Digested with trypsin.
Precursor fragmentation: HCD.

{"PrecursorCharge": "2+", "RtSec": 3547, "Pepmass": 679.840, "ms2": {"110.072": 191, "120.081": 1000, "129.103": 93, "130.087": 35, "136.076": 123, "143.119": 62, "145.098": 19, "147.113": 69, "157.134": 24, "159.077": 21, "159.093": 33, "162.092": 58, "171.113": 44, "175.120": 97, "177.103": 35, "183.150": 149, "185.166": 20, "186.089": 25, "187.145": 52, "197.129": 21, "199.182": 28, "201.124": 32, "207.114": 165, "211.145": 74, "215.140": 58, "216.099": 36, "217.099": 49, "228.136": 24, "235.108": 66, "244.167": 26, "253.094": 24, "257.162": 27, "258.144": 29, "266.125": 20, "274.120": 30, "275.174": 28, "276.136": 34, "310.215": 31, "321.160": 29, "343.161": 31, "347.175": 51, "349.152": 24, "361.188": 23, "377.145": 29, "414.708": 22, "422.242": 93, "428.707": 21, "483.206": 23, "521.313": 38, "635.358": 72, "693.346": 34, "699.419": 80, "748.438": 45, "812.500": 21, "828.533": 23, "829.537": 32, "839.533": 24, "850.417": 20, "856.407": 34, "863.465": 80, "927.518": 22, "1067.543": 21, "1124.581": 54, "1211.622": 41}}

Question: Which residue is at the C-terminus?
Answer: K, lysine.

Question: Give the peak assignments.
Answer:
| m/z | ion |
|---|---|
| 147.113 | y1 |
| 275.174 | y2 |
| 422.242 | y3 |
| 521.313 | y4 |
| 635.358 | y5 |
| 748.438 | y6 |
| 863.465 | y7 |
| 1067.543 | y9 |
| 1124.581 | y10 |
| 1211.622 | y11 |
| 235.108 | b2 |
| 349.152 | b4 |
| 129.103 | y1-18 |
| 130.087 | y1-17 |
| 257.162 | y2-18 |
| 258.144 | y2-17 |
| 217.099 | b2-18 |
| 274.120 | b3-18 |
| 207.114 | a2 |
| 321.160 | a4 |
| 228.136 | internal IN |
| 276.136 | internal FQ |
| 343.161 | internal DIN |
| 361.188 | internal NVF |
| 377.145 | internal GGFD |
| 120.081 | imm. F |

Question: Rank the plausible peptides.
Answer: {"FSGGFDINVFQK": "confident"}

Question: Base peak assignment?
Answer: The peak at m/z 120.081 belongs to imm. F, i.e. the immonium ion of phenylalanine.

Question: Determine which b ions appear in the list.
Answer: b2 and b4.

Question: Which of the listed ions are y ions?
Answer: y1, y2, y3, y4, y5, y6, y7, y9, y10 and y11.

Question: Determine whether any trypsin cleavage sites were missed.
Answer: No, none.